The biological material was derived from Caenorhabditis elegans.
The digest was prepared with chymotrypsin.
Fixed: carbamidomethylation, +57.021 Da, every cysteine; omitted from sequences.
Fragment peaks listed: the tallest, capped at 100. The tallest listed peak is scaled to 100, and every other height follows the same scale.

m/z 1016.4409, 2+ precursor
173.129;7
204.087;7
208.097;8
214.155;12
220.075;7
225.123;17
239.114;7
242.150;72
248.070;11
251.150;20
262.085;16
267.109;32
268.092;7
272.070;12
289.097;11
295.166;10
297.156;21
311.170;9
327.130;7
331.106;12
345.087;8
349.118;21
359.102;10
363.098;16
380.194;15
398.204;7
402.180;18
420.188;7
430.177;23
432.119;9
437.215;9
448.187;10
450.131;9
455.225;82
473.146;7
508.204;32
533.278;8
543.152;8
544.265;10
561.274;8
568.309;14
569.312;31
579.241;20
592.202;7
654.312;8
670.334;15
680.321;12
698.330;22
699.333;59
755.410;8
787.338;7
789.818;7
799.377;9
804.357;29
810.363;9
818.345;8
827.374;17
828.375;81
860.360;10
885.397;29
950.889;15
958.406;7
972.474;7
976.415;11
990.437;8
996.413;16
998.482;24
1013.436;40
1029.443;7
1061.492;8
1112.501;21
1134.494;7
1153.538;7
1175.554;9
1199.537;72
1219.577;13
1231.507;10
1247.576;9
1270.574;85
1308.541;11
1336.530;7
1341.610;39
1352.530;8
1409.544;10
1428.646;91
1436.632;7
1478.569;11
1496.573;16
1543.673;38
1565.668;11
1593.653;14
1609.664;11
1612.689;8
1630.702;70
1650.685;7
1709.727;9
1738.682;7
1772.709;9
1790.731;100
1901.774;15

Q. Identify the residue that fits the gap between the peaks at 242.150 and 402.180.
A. Between the peaks lies a gap of 160.030, matching cysteine (C) with carbamidomethylation, for which the residue mass is 160.031.

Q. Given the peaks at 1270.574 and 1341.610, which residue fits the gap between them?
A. For a gap of 71.036, the match is alanine (A), with residue mass 71.037.

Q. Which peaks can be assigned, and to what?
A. 214.155 [a2]; 220.075 [internal CS-CO]; 225.123 [b2-NH3]; 242.150 [b2]; 248.070 [internal CS]; 289.097 [internal QC]; 295.166 [y2]; 345.087 [internal CSD-H2O]; 363.098 [internal CSD]; 402.180 [b3]; 450.131 [internal CSDS]; 860.360 [b16-H2O^2]; 950.889 [y17-H2O^2]; 996.413 [y8-NH3]; 1013.436 [y8]; 1112.501 [y9]; 1175.554 [b11]; 1199.537 [y10]; 1270.574 [y11]; 1341.610 [y12]; 1428.646 [y13]; 1543.673 [y14]; 1565.668 [a14]; 1593.653 [b14]; 1612.689 [y15-H2O]; 1630.702 [y15]; 1650.685 [b15]; 1772.709 [y16-H2O]; 1790.731 [y16]; 1901.774 [y17-NH3]

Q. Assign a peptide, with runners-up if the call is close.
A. IQCSDSAASVRECEGSLY (0.99)

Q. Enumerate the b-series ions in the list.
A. b2, b3, b11, b14 and b15.

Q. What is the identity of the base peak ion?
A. What appears at m/z 1790.731 is y16, namely the last 16 residues (CSDSAASVRECEGSLY), charge 1+.